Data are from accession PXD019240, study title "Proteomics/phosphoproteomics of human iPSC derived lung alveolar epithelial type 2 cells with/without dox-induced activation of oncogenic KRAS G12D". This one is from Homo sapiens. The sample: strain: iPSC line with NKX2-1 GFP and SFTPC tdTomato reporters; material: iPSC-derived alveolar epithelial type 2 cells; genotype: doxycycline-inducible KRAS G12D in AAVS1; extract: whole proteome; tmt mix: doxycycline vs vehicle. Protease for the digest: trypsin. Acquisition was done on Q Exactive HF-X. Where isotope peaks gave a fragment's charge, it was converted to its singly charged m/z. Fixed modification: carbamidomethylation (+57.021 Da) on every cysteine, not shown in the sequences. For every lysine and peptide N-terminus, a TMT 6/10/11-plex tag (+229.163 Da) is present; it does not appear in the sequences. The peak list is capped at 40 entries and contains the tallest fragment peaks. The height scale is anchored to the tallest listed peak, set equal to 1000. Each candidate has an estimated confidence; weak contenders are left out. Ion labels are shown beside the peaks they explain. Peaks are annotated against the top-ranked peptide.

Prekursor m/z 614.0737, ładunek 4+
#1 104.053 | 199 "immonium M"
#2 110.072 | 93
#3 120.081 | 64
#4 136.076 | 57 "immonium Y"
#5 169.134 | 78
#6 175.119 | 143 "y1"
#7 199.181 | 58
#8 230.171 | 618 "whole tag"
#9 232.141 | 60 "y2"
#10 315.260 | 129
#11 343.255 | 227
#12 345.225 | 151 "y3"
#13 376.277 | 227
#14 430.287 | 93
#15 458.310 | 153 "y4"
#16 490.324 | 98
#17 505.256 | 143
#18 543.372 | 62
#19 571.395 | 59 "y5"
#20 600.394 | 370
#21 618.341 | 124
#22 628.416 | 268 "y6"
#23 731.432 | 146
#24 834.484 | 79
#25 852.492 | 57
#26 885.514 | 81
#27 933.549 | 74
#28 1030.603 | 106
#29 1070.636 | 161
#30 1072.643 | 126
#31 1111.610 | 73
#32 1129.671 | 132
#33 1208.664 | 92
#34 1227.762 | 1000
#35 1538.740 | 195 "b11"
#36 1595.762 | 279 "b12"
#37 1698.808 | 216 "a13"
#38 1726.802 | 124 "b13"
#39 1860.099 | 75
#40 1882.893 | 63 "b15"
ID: TSMTEEYRVPDGMVGLIIGR - good, 90%
Monoisotopic mass: 2452.2657 Da; Error: -0.0 ppm; Explained intensity: 39%; Bond coverage: 9 of 19; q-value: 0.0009; Protein: Far upstream element-binding protein 2 (KHSRP, Q92945); Protein positions: 143-162; Precursor neutral mass: 2452.266 Da; Order not fixed by the main ion series: T1-D11